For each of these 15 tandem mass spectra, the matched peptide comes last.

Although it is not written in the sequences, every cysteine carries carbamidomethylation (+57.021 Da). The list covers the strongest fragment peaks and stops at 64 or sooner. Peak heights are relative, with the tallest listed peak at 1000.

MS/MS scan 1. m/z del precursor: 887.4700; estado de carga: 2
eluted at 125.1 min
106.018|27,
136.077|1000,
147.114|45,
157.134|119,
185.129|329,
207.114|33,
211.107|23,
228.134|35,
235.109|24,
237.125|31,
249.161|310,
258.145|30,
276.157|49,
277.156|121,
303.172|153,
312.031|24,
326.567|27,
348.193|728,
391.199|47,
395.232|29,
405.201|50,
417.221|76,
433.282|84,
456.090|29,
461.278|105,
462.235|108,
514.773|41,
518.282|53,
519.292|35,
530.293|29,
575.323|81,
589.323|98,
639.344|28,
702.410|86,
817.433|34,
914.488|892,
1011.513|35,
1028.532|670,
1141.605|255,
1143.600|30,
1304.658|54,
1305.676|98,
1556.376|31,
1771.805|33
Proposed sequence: ERLAYINPDLALEEK
Estimated probability: 90%
Fragment assignments:
  147.11 y1 +K
  276.16 y2 +E
  405.20 y3 +E
  518.28 y4 +L
  589.32 y5 +A
  702.41 y6 +L
  817.43 y7 +D
  914.49 y8 +P
  1028.53 y9 +N
  514.77 y9++
  1141.61 y10 +I
  258.15 y2-H2O
  1011.51 y9-NH3
  157.13 internal LA-CO
  185.13 internal LA
  207.11 internal AY-CO
  228.13 internal IN
  235.11 internal AY
  249.16 internal YI-CO
  277.16 internal YI
  348.19 internal LAY
  391.20 internal YIN
  461.28 internal LAYI
  462.24 internal AYIN
  136.08 imm(Y)

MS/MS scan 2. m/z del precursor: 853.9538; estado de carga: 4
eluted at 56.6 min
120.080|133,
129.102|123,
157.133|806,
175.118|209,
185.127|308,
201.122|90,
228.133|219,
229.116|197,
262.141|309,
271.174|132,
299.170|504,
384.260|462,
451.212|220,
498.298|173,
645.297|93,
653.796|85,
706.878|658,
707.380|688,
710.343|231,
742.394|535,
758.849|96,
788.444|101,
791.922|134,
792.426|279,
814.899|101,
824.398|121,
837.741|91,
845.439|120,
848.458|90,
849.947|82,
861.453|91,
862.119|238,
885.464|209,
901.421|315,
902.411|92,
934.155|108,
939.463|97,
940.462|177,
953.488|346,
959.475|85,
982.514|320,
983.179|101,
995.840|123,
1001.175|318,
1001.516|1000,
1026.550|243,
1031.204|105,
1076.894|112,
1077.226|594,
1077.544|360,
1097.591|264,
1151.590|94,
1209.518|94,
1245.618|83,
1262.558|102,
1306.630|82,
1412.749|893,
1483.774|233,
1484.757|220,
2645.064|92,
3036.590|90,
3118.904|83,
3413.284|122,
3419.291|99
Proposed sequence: ALGGLGSGFASNREELSALVAPAFAHTSQVLVDK
Estimated probability: 90%
Fragment assignments:
  262.14 y2 +DK
  788.44 y7
  1026.55 y9 +HT
  1097.59 y10 +A
  1412.75 y13 +PAF
  706.88 y13++
  1483.77 y14 +A
  742.39 y14++
  791.92 y15++ +V
  848.46 y16++ +L
  861.45 y24+++
  934.16 y26+++ +FA
  1001.18 y29+++ +GSG
  1076.89 y32+++ +GGL
  185.13 b2 +AL
  299.17 b4 +GG
  129.10 y1-H2O
  814.90 b17-H2O++
  157.13 a2
  271.17 a4
  228.13 internal LGG
  120.08 imm(F)
  707.38 y13++ isotope
  1001.52 y29+++ isotope

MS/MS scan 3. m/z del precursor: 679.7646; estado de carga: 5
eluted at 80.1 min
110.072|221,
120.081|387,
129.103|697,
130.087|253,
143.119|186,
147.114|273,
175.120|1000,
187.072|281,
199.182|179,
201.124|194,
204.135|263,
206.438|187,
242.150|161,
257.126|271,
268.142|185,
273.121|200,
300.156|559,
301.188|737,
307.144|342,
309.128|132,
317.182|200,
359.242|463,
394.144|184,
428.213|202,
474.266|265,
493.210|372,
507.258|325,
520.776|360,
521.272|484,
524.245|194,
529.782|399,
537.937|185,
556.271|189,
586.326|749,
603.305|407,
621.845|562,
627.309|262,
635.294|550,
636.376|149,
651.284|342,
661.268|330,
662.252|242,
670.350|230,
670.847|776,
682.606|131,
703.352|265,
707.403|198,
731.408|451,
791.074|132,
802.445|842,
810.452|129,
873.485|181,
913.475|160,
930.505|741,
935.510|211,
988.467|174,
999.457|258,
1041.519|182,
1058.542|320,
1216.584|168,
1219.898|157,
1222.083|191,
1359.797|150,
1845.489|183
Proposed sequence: QRGENALKDAKNKLNDLEDALQQAKEDLAR
Estimated probability: 90%
Fragment assignments:
  175.12 y1 +R
  359.24 y3 +LA
  474.27 y4 +D
  603.31 y5 +E
  731.41 y6 +K
  802.45 y7 +A
  930.51 y8 +Q
  529.78 y9++ +Q
  586.33 y10++ +L
  621.85 y11++ +A
  913.48 y8-NH3
  1041.52 y9-NH3
  520.78 y9-H2O++
  521.27 y9-NH3++
  670.35 y12-H2O++
  670.85 y12-NH3++
  268.14 b2-NH3
  187.07 internal GE
  242.15 internal LQ
  257.13 internal QQ
  300.16 internal DAL
  428.21 internal ENAL

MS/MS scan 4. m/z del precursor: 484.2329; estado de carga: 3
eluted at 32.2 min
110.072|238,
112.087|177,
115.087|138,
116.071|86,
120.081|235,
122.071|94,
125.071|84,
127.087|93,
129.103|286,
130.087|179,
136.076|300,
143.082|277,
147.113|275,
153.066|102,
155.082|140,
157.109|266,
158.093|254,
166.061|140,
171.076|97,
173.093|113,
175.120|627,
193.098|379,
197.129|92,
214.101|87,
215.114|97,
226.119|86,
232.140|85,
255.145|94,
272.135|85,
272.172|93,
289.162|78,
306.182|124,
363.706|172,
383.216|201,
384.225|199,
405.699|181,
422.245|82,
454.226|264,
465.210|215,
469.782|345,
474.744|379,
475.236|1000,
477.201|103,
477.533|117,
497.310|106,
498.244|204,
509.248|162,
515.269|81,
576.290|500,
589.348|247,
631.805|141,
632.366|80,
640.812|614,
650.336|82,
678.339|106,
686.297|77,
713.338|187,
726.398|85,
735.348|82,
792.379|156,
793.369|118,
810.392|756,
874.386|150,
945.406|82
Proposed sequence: [+42.0106]-GAEGQRPGFGYGGR
Estimated probability: 99%
Fragment assignments:
  175.12 y1 +R
  232.14 y2 +G
  289.16 y3 +G
  509.25 y5 +GY
  713.34 y7 +GF
  810.39 y8 +P
  405.70 y8++
  576.29 y11++ +GQR
  640.81 y12++ +E
  171.08 b2 +[+42.0106]-GA
  157.11 y1-H2O
  158.09 y1-NH3
  215.11 y2-NH3
  272.14 y3-NH3
  793.37 y8-NH3
  475.24 y9-NH3++
  631.81 y12-H2O++
  153.07 b2-H2O
  143.08 a2
  127.09 internal PG-CO
  155.08 internal PG
  112.09 imm(R-NH3)
  120.08 imm(F)
  136.08 imm(Y)

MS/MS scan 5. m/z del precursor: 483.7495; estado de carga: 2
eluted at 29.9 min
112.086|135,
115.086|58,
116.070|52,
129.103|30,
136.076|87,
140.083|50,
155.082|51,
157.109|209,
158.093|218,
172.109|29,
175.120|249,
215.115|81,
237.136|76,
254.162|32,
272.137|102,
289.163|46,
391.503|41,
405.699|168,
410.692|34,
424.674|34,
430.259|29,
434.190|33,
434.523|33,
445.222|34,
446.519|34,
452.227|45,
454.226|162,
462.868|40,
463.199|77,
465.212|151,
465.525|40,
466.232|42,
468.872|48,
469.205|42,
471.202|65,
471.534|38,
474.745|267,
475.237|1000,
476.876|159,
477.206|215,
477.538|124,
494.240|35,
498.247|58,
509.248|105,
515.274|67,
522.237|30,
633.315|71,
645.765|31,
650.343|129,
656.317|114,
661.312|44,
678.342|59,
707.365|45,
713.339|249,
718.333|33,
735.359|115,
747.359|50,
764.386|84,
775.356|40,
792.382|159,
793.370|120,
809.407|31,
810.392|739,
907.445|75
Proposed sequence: RPGFGYGGR
Estimated probability: 99%
Fragment assignments:
  175.12 y1 +R
  289.16 y3 +GG
  452.23 y4 +Y
  509.25 y5 +G
  656.32 y6 +F
  713.34 y7 +G
  810.39 y8 +P
  405.70 y8++
  254.16 b2 +RP
  515.27 b5 +GFG
  678.34 b6 +Y
  735.36 b7 +G
  792.38 b8 +G
  157.11 y1-H2O
  158.09 y1-NH3
  215.12 y2-NH3
  272.14 y3-NH3
  793.37 y8-NH3
  237.14 b2-NH3
  498.25 b5-NH3
  661.31 b6-NH3
  718.33 b7-NH3
  775.36 b8-NH3
  650.34 a6
  707.37 a7
  764.39 a8
  474.75 parent-H2O++
  475.24 parent-NH3++
  155.08 internal PG
  522.24 internal PGFGY
  112.09 imm(R-NH3)
  136.08 imm(Y)

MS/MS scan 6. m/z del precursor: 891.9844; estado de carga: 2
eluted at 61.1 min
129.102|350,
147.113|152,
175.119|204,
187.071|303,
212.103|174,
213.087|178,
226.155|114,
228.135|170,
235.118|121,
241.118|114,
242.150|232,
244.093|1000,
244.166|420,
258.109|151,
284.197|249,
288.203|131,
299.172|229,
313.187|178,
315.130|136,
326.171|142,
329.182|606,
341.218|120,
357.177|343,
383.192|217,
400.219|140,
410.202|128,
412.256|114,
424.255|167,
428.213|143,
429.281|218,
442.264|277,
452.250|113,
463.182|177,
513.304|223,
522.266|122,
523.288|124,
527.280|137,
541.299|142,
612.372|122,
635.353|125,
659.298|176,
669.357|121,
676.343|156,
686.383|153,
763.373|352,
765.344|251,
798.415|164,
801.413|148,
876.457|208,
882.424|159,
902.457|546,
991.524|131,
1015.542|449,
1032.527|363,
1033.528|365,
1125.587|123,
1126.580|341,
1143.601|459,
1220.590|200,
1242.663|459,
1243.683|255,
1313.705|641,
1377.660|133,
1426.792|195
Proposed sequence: GEGLLAVQITDQEGKPK
Estimated probability: 99%
Fragment assignments:
  147.11 y1 +K
  244.17 y2 +P
  429.28 y4 +GK
  686.38 y6 +QE
  801.41 y7 +D
  902.46 y8 +T
  1015.54 y9 +I
  1143.60 y10 +Q
  1242.66 y11 +V
  1313.71 y12 +A
  1426.79 y13 +L
  187.07 b2 +GE
  244.09 b3 +G
  357.18 b4 +L
  541.30 b6 +LA
  129.10 y1-H2O
  226.16 y2-H2O
  412.26 y4-NH3
  669.36 y6-NH3
  1125.59 y10-H2O
  1126.58 y10-NH3
  452.25 b5-H2O
  523.29 b6-H2O
  329.18 a4
  513.30 a6
  228.14 internal VQ
  242.15 internal QI
  258.11 internal QE
  284.20 internal GLL
  299.17 internal AVQ
  315.13 internal QEG
  341.22 internal VQI
  442.26 internal VQIT

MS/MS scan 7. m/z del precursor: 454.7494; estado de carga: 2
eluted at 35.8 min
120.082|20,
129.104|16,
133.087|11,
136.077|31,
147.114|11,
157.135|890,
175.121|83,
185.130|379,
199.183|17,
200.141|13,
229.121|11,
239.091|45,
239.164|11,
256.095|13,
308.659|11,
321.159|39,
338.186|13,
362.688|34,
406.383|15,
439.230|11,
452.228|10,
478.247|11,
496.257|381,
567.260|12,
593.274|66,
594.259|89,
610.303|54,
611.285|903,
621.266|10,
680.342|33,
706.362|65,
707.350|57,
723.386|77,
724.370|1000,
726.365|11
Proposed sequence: AILN[+0.9840]GTYR
Estimated probability: 99%
Fragment assignments:
  175.12 y1 +R
  338.19 y2 +Y
  439.23 y3 +T
  496.26 y4 +G
  611.29 y5 +N[+0.9840]
  724.37 y6 +L
  362.69 y6++
  185.13 b2 +AI
  321.16 y2-NH3
  478.25 y4-H2O
  593.27 y5-H2O
  594.26 y5-NH3
  706.36 y6-H2O
  707.35 y6-NH3
  157.14 a2
  229.12 internal LN[+0.9840]
  136.08 imm(Y)

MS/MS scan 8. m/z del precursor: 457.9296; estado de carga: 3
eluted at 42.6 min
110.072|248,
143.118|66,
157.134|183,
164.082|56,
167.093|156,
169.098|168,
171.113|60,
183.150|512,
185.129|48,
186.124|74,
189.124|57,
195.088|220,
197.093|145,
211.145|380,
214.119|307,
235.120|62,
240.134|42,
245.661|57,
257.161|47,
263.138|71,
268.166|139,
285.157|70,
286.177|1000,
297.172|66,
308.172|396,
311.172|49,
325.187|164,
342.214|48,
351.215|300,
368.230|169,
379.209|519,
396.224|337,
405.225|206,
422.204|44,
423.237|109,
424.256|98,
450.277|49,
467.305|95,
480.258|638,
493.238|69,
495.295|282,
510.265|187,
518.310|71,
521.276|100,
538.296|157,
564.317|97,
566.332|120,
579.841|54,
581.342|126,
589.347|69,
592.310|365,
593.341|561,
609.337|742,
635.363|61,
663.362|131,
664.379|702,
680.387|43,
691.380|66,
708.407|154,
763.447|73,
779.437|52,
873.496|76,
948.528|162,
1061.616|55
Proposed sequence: VNPLGGAVALGHPLG
Estimated probability: 99%
Fragment assignments:
  189.12 y2 +LG
  286.18 y3 +P
  423.24 y4 +H
  480.26 y5 +G
  593.34 y6 +L
  297.17 y6++
  664.38 y7 +A
  763.45 y8 +V
  948.53 y11 +GGA
  1061.62 y12 +L
  579.84 y13++ +P
  214.12 b2 +VN
  311.17 b3 +P
  424.26 b4 +L
  538.30 b6 +GG
  609.34 b7 +A
  708.41 b8 +V
  779.44 b9 +A
  171.11 y2-H2O
  268.17 y3-H2O
  405.23 y4-H2O
  197.09 b2-NH3
  521.28 b6-NH3
  592.31 b7-NH3
  691.38 b8-NH3
  186.12 a2
  581.34 a7
  157.13 internal AL-CO
  167.09 internal GH-CO
  183.15 internal PL-CO
  185.13 internal AL
  195.09 internal GH
  211.15 internal PL
  235.12 internal HP
  285.16 internal GGAV
  308.17 internal LGH
  325.19 internal NPL
  379.21 internal ALGH
  396.22 internal PLGGA
  495.30 internal PLGGAV
  110.07 imm(H)

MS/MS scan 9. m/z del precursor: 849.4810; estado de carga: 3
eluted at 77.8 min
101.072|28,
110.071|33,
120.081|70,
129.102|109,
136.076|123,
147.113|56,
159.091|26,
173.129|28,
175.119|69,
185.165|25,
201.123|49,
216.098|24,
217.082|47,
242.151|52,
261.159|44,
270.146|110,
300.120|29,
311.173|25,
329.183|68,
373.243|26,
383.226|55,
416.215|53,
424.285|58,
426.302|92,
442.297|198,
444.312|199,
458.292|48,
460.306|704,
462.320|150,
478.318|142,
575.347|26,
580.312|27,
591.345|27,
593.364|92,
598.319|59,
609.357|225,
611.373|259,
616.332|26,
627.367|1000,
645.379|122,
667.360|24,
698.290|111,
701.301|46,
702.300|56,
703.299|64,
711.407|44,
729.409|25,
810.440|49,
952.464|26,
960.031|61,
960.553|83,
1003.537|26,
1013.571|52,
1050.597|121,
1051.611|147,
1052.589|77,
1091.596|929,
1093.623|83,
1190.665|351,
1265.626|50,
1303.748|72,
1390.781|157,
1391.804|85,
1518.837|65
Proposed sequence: [+42.0106]-LSEKKISSIQSIVPALEIANAHR
Estimated probability: 90%
Fragment assignments:
  175.12 y1 +R
  1091.60 y10
  1190.67 y11 +V
  1303.75 y12 +I
  1390.78 y13 +S
  1518.84 y14 +Q
  960.03 y18++
  311.17 internal SIQ-H2O
  329.18 internal SIQ
  416.22 internal SSIQ
  101.07 imm(Q)
  110.07 imm(H)

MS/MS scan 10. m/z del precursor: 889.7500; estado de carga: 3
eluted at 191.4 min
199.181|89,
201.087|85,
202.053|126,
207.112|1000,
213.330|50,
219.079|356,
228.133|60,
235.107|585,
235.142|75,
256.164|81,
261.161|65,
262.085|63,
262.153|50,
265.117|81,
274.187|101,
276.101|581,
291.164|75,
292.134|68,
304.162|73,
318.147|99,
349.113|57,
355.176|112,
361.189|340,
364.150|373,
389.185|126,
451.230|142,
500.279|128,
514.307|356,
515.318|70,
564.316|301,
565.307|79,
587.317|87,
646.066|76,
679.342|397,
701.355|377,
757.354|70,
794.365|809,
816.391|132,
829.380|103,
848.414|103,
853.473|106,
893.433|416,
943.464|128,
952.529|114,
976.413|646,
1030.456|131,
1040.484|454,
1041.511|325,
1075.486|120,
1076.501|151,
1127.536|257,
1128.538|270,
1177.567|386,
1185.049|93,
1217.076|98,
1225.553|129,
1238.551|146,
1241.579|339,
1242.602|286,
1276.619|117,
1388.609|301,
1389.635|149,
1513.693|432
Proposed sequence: HPDTGISSKAMGIMNSFVN[+0.9840]DIFER
Estimated probability: 90%
Fragment assignments:
  304.16 y2 +ER
  451.23 y3 +F
  564.32 y4 +I
  679.34 y5 +D
  794.37 y6 +N[+0.9840]
  893.43 y7 +V
  1127.54 y9 +SF
  1241.58 y10 +N
  1217.08 y22++
  389.19 b8-H2O++
  1238.55 b23-NH3++
  1128.54 y9 isotope
Apparently also in the isolation window: YAEYFLRPM[+15.9949]LQYVCDNSPEVR [z=3] - b2 235.11, y2 274.19, b3 364.15, y4 500.28, y5 587.32, y6 701.36, b7 943.46, y8 976.41, y9 1075.49

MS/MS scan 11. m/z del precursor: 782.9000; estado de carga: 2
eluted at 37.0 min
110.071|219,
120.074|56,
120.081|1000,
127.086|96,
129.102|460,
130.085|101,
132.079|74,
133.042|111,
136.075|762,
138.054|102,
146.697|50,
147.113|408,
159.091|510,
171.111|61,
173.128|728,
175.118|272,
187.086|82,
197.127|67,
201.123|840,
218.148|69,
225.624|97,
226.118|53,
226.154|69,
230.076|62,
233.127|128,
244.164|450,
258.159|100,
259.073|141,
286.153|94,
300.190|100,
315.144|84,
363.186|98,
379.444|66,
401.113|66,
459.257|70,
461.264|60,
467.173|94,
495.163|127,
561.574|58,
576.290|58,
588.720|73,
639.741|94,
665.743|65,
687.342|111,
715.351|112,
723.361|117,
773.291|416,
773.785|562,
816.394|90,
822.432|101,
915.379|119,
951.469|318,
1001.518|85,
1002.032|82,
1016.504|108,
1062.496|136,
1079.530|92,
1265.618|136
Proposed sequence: SIVWQEVFDDKAK
Estimated probability: 90%
Fragment assignments:
  147.11 y1 +K
  218.15 y2 +A
  461.26 y4 +DK
  576.29 y5 +D
  723.36 y6 +F
  822.43 y7 +V
  951.47 y8 +E
  1079.53 y9 +Q
  1265.62 y10 +W
  201.12 b2 +SI
  300.19 b3 +V
  129.10 y1-H2O
  130.09 y1-NH3
  1062.50 y9-NH3
  173.13 a2
  258.16 internal VW-CO
  286.15 internal VW
  315.14 internal WQ
  120.08 imm(F)
  159.09 imm(W)

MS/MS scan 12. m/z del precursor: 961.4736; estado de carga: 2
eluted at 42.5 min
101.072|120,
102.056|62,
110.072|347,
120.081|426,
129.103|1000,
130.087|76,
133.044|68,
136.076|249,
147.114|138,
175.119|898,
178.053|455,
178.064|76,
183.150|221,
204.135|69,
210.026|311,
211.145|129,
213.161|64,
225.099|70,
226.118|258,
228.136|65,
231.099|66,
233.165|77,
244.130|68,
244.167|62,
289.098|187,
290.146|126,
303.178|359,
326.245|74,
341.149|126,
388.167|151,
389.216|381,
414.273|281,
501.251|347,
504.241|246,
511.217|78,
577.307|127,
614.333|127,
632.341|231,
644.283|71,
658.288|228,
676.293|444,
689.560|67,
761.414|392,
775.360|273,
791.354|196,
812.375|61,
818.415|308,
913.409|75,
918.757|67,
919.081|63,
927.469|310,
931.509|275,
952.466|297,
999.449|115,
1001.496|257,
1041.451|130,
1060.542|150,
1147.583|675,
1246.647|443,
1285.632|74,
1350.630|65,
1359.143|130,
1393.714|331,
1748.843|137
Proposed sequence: [-17.0265]-QSSDKFVSELWKDVDR
Estimated probability: 99%
Fragment assignments:
  175.12 y1 +R
  290.15 y2 +D
  389.22 y3 +V
  504.24 y4 +D
  632.34 y5 +K
  818.42 y6 +W
  931.51 y7 +L
  1060.54 y8 +E
  1147.58 y9 +S
  1246.65 y10 +V
  1393.71 y11 +F
  761.41 y12++ +K
  676.29 b6
  775.36 b7 +V
  614.33 y5-H2O
  511.22 b5-H2O
  658.29 b6-H2O
  952.47 parent-H2O++
  244.13 internal DK
  101.07 imm(Q)
  102.06 imm(E)
  120.08 imm(F)

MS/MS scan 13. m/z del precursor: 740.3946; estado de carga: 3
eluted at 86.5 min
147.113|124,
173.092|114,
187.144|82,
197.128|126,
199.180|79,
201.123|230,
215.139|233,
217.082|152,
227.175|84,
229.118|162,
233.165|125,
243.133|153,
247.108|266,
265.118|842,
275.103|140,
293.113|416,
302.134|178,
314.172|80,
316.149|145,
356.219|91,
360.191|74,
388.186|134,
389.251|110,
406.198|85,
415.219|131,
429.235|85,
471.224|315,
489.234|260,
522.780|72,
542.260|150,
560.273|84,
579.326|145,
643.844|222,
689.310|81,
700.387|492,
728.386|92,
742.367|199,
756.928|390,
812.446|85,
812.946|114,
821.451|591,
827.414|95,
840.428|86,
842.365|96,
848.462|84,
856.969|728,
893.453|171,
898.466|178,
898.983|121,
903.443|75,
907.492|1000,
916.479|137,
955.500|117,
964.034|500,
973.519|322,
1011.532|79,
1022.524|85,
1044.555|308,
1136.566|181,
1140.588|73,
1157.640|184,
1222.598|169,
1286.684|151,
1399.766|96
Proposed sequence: EYLTAEILELAGNAARDNKK
Estimated probability: 99%
Fragment assignments:
  147.11 y1 +K
  389.25 y3 +NK
  973.52 y9
  1044.56 y10 +A
  522.78 y10++
  1157.64 y11 +L
  579.33 y11++
  1286.68 y12 +E
  643.84 y12++
  1399.77 y13 +L
  700.39 y13++
  756.93 y14++ +I
  821.45 y15++ +E
  856.97 y16++ +A
  907.49 y17++ +T
  964.03 y18++ +L
  293.11 b2 +EY
  406.20 b3 +L
  955.50 y9-H2O
  812.45 y15-H2O++
  848.46 y16-NH3++
  898.98 y17-NH3++
  275.10 b2-H2O
  388.19 b3-H2O
  489.23 b4-H2O
  560.27 b5-H2O
  689.31 b6-H2O
  265.12 a2
  173.09 internal TA
  187.14 internal LT-CO
  197.13 internal LT-H2O
  199.18 internal IL-CO
  215.14 internal LT
  227.18 internal IL
  243.13 internal EI
  302.13 internal TAE
  314.17 internal AEI
  356.22 internal EIL
  415.22 internal LTAE
  812.95 y15-H2O++ isotope

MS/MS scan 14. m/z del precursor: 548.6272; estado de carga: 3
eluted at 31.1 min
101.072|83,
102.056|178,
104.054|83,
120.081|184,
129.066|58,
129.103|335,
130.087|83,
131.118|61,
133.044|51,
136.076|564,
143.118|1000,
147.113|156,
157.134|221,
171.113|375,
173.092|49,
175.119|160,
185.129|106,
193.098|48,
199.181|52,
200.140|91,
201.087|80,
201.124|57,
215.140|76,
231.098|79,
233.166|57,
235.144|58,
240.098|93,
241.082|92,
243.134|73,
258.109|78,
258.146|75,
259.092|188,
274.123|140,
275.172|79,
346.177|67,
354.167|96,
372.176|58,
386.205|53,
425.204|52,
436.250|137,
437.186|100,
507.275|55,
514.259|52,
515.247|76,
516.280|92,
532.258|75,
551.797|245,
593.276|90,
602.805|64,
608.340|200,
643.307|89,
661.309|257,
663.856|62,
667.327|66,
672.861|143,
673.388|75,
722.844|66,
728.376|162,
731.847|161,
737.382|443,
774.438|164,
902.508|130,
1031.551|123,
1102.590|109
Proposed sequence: AVEELAEQLEQTKR
Estimated probability: 99%
Fragment assignments:
  175.12 y1 +R
  902.51 y7
  1031.55 y8 +E
  516.28 y8++
  1102.59 y9 +A
  551.80 y9++
  608.34 y10++ +L
  672.86 y11++ +E
  737.38 y12++ +E
  171.11 b2 +AV
  507.28 y8-H2O++
  663.86 y11-H2O++
  728.38 y12-H2O++
  143.12 a2
  157.13 internal LA-CO
  173.09 internal AE-CO
  185.13 internal LA
  201.09 internal AE
  215.14 internal EL-CO
  231.10 internal EE-CO
  240.10 internal EQ-H2O
  241.08 internal EE-H2O
  243.13 internal EL
  258.11 internal EQ
  259.09 internal EE
  354.17 internal EEL-H2O
  372.18 internal EEL
  101.07 imm(Q)
  102.06 imm(E)

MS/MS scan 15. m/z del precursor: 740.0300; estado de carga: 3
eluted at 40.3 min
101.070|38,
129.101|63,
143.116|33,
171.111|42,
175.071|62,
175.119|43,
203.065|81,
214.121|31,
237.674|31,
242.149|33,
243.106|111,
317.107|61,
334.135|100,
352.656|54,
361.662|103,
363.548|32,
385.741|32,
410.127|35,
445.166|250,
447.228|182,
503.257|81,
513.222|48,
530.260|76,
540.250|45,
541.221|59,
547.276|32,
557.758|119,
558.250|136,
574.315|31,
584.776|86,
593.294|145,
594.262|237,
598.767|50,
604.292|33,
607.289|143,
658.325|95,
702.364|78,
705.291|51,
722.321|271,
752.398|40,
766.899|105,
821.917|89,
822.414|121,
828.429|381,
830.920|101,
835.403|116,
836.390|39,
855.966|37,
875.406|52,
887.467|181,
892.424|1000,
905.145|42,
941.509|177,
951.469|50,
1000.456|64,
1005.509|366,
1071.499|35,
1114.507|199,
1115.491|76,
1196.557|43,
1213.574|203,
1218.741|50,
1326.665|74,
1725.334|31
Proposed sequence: SDNQLQEGKNVIGLQM[+15.9949]GTNR
Estimated probability: 99%
Fragment assignments:
  175.12 y1 +R
  447.23 y4 +GTN
  594.26 y5 +M[+15.9949]
  722.32 y6 +Q
  361.66 y6++
  835.40 y7 +L
  892.42 y8 +G
  1005.51 y9 +I
  503.26 y9++
  702.36 y13++
  766.90 y14++ +E
  830.92 y15++ +Q
  887.47 y16++ +L
  203.07 b2 +SD
  317.11 b3 +N
  445.17 b4 +Q
  558.25 b5 +L
  1000.46 b9
  1114.51 b10 +N
  557.76 b10++
  1213.57 b11 +V
  607.29 b11++
  1326.67 b12 +I
  658.33 y6-CH4SO
  705.29 y6-NH3
  352.66 y6-H2O++
  828.43 y8-CH4SO
  875.41 y8-NH3
  941.51 y9-CH4SO
  821.92 y15-H2O++
  822.41 y15-NH3++
  541.22 b5-NH3
  1196.56 b11-NH3
  175.07 a2
  143.12 internal IG-CO
  171.11 internal IG
  242.15 internal QL
  243.11 internal NQ
  101.07 imm(Q)

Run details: Sample species: Homo sapiens. Precursors were fragmented using HCD.